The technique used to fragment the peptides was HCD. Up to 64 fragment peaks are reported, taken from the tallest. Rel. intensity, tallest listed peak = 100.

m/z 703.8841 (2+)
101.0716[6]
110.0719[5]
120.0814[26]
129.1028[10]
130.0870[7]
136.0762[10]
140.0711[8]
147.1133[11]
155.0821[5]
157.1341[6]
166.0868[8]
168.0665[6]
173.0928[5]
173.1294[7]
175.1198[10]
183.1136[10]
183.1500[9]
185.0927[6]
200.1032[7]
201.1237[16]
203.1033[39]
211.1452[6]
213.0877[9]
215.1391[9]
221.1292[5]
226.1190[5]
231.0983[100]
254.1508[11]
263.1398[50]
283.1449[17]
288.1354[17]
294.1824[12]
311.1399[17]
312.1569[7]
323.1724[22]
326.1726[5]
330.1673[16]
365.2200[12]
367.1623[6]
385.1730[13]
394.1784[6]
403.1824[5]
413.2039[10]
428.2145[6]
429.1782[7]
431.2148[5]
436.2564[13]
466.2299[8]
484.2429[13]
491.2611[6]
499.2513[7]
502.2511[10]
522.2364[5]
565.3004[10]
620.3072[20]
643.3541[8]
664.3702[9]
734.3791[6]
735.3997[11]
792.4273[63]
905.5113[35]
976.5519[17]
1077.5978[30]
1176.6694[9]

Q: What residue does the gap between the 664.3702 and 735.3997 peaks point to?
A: Between the peaks lies a gap of 71.0295, matching alanine (A), for which the residue mass is 71.0371.

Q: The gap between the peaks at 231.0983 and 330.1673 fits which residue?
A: The residue mass of valine (V) is 99.0684, which matches the gap of 99.0690.

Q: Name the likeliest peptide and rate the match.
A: TEVTAIGAVEAAFK
How sure: secure, 99%

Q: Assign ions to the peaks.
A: 147.1133 (y1), 294.1824 (y2), 365.2200 (y3), 436.2564 (y4), 565.3004 (y5), 664.3702 (y6), 735.3997 (y7), 792.4273 (y8), 905.5113 (y9), 976.5519 (y10), 1077.5978 (y11), 1176.6694 (y12), 231.0983 (b2), 330.1673 (b3), 431.2148 (b4), 502.2511 (b5), 129.1028 (y1-18), 130.0870 (y1-17), 213.0877 (b2-18), 312.1569 (b3-18), 413.2039 (b4-18), 484.2429 (b5-18), 203.1033 (a2), 155.0821 (internal TA-18), 173.0928 (internal TA), 173.1294 (internal VT-28), 183.1136 (internal VT-18), 201.1237 (internal VT), 120.0814 (immonium F)

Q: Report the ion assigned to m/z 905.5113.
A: The peak at m/z 905.5113 comes from y9, that is, the last 9 residues (IGAVEAAFK), charge 1+.

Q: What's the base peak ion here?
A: m/z 231.0983 represents b2, namely the first 2 residues (TE), charge 1+.

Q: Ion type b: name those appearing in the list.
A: b2, b3, b4 and b5.